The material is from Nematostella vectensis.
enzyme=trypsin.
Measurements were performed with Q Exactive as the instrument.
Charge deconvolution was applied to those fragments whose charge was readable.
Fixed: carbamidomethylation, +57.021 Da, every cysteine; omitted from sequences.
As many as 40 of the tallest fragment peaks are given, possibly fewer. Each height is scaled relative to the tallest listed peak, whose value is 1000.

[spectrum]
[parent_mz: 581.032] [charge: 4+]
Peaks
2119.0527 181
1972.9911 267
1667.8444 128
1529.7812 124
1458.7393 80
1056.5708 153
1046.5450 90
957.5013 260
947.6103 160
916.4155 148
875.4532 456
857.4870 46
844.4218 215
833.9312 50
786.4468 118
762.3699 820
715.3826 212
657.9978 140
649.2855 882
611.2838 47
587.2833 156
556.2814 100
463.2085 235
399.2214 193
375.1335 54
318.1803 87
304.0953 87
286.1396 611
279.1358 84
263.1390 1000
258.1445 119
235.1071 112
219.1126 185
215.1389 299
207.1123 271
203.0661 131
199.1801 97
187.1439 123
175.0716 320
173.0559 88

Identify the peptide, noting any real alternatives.
1) DSFSFAHASVTDVLEKYNYK (confidence 99%)

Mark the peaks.
* 587.28 = y4
* 715.38 = y5
* 844.42 = y6
* 957.50 = y7
* 1056.57 = y8
* 1458.74 = y12
* 1529.78 = y13
* 833.93 = y14²⁺
* 556.28 = y14³⁺
* 658.00 = y17³⁺
* 2119.05 = y18
* 203.07 = b2
* 175.07 = a2
* 258.14 = int(ASV)

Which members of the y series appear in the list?
y4, y5, y6, y7, y8, y12, y13, y14, y17 and y18.